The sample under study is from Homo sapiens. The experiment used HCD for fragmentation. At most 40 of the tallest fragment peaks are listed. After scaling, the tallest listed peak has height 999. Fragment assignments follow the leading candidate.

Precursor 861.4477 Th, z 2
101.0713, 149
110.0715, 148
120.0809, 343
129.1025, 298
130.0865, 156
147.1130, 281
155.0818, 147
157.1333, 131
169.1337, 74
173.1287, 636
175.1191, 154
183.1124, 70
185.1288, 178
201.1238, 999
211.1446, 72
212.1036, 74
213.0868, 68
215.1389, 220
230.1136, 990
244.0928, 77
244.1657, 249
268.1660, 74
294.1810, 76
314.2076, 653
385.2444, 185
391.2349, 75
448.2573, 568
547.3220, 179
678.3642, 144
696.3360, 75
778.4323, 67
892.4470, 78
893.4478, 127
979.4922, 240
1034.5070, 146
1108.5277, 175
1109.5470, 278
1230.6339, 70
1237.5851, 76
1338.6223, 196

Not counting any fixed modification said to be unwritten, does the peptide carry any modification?
No reportable modification.

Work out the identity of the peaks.
y1 = 147.1130, y2 = 294.1810, y3 = 391.2349, y4 = 448.2573, y5 = 547.3220, y6 = 678.3642, y9 = 979.4922, y10 = 1108.5277, b2 = 201.1238, b3 = 314.2076, b4 = 385.2444, y1-H2O = 129.1025, y1-NH3 = 130.0865, y13-NH3(2+) = 696.3360, b2-H2O = 183.1124, a2 = 173.1287, int(GP) = 155.0818, int(LA-CO) = 157.1333, int(LA) = 185.1288, int(TQ-H2O) = 212.1036, int(TQ) = 230.1136, immonium Q = 101.0713, immonium F = 120.0809

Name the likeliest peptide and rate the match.
SLLATQESDVMVGPFK
Match confidence: 99%
Also possible: -

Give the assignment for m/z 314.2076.
m/z 314.2076 is assigned as b3, that is, the first 3 residues (SLL), charge 1+.